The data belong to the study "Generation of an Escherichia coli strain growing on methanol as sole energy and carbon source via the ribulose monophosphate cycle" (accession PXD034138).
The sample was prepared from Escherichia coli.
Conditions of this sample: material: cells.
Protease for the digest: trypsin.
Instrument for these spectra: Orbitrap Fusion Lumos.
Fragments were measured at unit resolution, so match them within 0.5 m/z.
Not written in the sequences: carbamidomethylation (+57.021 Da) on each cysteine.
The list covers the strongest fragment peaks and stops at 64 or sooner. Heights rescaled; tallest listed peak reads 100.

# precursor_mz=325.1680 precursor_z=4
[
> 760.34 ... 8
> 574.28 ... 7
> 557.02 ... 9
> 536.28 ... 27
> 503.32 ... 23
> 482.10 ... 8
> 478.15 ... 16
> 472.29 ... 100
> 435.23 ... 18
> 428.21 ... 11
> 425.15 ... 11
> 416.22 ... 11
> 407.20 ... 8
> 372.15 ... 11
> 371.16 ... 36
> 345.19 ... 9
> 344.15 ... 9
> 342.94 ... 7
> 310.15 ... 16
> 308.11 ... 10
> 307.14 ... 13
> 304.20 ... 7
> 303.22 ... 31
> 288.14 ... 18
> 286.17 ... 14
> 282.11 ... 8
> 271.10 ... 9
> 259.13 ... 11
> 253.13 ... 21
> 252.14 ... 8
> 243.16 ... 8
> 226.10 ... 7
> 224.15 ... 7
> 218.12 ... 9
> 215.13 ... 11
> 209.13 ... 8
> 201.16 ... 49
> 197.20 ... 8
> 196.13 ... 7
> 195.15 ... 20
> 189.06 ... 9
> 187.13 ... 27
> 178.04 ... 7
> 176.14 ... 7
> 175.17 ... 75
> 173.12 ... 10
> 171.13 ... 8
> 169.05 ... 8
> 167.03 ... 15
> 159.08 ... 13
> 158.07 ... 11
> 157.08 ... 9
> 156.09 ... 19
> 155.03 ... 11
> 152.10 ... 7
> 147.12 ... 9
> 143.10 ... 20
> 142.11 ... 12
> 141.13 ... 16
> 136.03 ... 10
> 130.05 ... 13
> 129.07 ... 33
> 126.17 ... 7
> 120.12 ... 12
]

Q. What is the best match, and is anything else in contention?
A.
#1 DIDGHDAASIKR - 99%

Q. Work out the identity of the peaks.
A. 175.17 = y(1)+, 303.22 = y(2)+, 152.10 = y(2)++, 416.22 = y(3)+, 503.32 = y(4)+, 252.14 = y(4)++, 574.28 = y(5)+, 760.34 = y(7)+, 478.15 = y(9)++, 344.15 = b(3)+, 158.07 = y(1)-NH3+, 286.17 = y(2)-NH3+, 201.16 = a(2)+

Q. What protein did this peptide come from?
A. Transketolase 1 (tktA, P27302), residues 215 to 226.